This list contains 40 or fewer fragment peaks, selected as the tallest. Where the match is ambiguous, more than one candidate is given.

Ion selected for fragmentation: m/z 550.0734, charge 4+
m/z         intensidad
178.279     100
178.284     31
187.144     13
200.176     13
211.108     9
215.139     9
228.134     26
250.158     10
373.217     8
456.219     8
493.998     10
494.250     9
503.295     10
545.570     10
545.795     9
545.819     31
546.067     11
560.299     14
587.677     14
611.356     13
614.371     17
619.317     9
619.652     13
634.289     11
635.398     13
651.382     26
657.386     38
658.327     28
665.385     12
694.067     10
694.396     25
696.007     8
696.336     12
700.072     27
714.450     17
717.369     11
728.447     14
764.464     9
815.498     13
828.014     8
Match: VQEWKASVVNKLTGGVAGLLK
Estimated confidence: 90%
Formula: C100H169N27O28
Calculated monoisotopic mass: 2196.2630 Da
Error: +0.7 ppm
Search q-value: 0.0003
Protein's organism: Bacillus subtilis
Fragment annotation:
187.14 → y3 2+
211.11 → b2-NH3
228.13 → b2
545.57 → p-H2O 4+
545.82 → p-NH3 4+
546.07 → p-NH3 4+ isotope
614.37 → y18 3+
635.40 → y13 2+
657.39 → y19 3+
700.07 → y20 3+
714.45 → y8
728.45 → y15 2+
815.50 → y9
828.01 → y17 2+

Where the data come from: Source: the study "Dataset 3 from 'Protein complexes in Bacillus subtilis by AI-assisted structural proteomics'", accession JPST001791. Taxonomy: Bacillus subtilis subsp. subtilis str. 168. Sample conditions: strain: 168; material: cells, soluble proteome; treatment: in-cell crosslinking with DSSO; extract: crosslinked peptides enriched by cation exchange and size exclusion chromatography. Cleaved with trypsin. Data acquired on Orbitrap Fusion Lumos.